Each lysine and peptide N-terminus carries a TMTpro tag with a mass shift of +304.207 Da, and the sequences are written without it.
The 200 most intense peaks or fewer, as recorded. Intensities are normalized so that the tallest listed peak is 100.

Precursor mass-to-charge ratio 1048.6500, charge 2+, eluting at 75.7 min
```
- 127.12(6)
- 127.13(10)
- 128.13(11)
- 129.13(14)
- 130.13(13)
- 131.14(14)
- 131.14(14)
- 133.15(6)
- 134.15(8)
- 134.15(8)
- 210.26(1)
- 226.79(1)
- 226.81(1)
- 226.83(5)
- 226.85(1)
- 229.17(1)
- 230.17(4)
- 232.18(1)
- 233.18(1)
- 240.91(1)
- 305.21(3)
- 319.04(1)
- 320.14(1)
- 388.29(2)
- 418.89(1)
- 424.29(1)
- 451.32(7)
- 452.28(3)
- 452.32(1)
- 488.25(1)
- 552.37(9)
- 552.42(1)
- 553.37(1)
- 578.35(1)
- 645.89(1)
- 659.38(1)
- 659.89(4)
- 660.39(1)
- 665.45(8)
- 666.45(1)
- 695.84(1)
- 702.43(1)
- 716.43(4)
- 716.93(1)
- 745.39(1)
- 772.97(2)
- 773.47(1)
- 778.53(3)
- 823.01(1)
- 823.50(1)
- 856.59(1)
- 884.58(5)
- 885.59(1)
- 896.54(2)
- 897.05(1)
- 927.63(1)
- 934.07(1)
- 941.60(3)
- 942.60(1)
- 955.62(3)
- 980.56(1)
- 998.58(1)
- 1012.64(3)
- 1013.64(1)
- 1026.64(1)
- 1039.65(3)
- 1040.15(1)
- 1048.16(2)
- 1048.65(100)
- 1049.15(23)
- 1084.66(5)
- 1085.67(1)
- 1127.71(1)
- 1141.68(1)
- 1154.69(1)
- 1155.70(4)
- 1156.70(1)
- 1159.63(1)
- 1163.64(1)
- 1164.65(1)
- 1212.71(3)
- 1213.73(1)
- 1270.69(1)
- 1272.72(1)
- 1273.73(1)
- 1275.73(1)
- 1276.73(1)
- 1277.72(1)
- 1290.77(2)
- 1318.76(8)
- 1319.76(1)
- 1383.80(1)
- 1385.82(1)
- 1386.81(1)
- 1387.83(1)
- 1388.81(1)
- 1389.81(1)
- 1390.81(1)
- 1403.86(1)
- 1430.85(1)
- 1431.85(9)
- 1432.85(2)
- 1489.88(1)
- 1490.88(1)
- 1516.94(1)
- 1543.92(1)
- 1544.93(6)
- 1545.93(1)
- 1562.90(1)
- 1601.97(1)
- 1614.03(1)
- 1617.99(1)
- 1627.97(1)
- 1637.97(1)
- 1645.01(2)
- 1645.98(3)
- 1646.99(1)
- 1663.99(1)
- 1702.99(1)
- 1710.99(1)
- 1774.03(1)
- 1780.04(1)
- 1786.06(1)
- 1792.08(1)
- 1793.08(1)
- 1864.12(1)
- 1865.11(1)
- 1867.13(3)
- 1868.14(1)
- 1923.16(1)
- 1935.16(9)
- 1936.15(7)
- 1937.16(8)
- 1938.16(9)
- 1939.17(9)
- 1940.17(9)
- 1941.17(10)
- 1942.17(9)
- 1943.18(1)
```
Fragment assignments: 451.32 y1, 552.37 y2, 665.45 y3, 778.53 y4, 941.60 y5, 1012.64 y6, 1141.68 y7, 1212.71 y8, 1645.01 y9, 823.01 y9++, 452.28 b1, 884.58 b2, 955.62 b3, 1084.66 b4, 1155.70 b5, 578.35 b5++, 1318.76 b6, 659.89 b6++, 1431.85 b7, 716.43 b7++, 1544.93 b8, 772.97 b8++, 1645.98 b9, 823.50 b9++, 1627.97 b9-H2O, 424.29 a1, 856.59 a2, 927.63 a3, 1127.71 a5, 1290.77 a6, 1403.86 a7, 1516.94 a8, 1617.99 a9, 1039.65 p-H2O++, 1048.65 p++, 305.21 tag ion, 127.12 reporter ion, 127.13 reporter ion, 128.13 reporter ion, 129.13 reporter ion, 130.13 reporter ion, 131.14 reporter ion, 131.14 reporter ion, 133.15 reporter ion, 134.15 reporter ion, 134.15 reporter ion, 452.32 y1 M+1, 553.37 y2 M+1, 660.39 b6++ M+1, 666.45 y3 M+1, 716.93 b7++ M+1, 773.47 b8++ M+1, 885.59 b2 M+1, 942.60 y5 M+1, 1013.64 y6 M+1, 1040.15 p-H2O++ M+1, 1049.15 p++ M+1, 1085.67 b4 M+1, 1156.70 b5 M+1, 1319.76 b6 M+1, 1432.85 b7 M+1, 1545.93 b8 M+1, 1646.99 b9 M+1
Rank 1: FKAEAYILTK - confident, 99%
PTMs: only the fixed ones
Chemical formula: C81[13C]21H165N15[15N]6O24
Precursor error: -0.4 ppm
Order taken from the database: none

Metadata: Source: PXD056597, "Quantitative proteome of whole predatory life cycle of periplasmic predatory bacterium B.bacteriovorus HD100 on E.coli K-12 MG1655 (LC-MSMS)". Sample origin: Bdellovibrio bacteriovorus HD100. The sample: strain: HD100 and K-12 MG1655; material: cell pellet; genotype: wild type; medium: Ca/HEPES buffer. Enzymatic digestion was performed using trypsin. For these measurements the instrument was Orbitrap Fusion Lumos.